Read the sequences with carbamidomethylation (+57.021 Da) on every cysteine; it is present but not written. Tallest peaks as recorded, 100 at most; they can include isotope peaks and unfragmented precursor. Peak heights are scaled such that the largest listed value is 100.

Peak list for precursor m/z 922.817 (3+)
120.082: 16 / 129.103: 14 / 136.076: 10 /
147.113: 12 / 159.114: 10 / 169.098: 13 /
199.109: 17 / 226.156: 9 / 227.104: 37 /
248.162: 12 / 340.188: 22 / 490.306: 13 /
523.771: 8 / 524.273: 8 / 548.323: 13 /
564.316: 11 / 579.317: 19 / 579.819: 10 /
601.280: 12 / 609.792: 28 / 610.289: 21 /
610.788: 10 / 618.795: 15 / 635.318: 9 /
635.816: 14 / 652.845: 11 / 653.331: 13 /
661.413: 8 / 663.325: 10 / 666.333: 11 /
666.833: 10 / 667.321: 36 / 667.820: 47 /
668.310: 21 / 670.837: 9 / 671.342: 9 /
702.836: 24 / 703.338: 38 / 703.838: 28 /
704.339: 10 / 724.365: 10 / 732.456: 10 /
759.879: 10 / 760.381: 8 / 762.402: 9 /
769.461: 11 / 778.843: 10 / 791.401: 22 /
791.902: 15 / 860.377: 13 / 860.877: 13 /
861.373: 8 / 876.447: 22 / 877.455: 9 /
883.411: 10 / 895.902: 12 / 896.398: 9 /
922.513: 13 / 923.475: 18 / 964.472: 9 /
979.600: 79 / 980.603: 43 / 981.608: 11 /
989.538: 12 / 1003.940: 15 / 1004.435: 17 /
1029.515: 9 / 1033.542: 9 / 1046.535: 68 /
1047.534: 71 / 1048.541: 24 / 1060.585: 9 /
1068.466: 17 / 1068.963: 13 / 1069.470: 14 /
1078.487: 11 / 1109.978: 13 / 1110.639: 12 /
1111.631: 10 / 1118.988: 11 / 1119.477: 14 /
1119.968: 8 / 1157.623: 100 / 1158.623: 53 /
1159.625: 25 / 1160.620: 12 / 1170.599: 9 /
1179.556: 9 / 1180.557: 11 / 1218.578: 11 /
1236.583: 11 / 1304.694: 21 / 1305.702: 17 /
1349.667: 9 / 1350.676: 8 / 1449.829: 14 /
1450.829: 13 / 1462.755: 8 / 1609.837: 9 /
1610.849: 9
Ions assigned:
- 147.113: y1 +K
- 248.162: y2 +T
- 663.325: y6
- 762.402: y7 +V
- 876.447: y8 +N
- 989.538: y9 +I
- 1157.623: y11 +PA
- 579.317: y11^2+
- 1304.694: y12 +F
- 652.845: y12^2+
- 964.472: b7
- 1236.583: b10 +NGT
- 618.795: b10^2+
- 1349.667: b11 +L
- 1462.755: b12 +L
- 1609.837: b13 +F
- 129.103: y1-18
- 1218.578: b10-18
- 609.792: b10-18^2+
- 666.333: b11-18^2+
- 120.082: imm. F
- 136.076: imm. Y
- 579.819: y11^2+ iso1
- 610.289: b10-18^2+ iso1
- 610.788: b10-18^2+ iso2
- 666.833: b11-18^2+ iso1
- 877.455: y8 iso1
- 1158.623: y11 iso1
- 1159.625: y11 iso2
- 1160.620: y11 iso3
- 1305.702: y12 iso1
- 1350.676: b11 iso1
- 1610.849: b13 iso1
Candidate peptides: {"RLYQM(+15.99)QQNGTLLFPAINVNDSVTK": 0.99}
Mods: oxidation on M5
Chemical formula: C121H196N34O38S
Cleavages seen: 11 of 23
Order not fixed by the main ion series: R1-Q7, N8-T10, P14-A15, N19-V22

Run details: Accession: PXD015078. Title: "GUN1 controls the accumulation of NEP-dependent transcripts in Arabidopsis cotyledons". This one is from Arabidopsis thaliana. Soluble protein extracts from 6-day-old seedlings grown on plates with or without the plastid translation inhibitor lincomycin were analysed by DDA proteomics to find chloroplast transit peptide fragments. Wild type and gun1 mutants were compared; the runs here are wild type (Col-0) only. Sample details: strain: Col-0; genotype: wild type; material: seedlings (cotyledons); treatment: lincomycin; time: 6 days after sowing; extract: soluble protein fraction. Protein cleavage by trypsin. What were the spectra measured on? Q Exactive.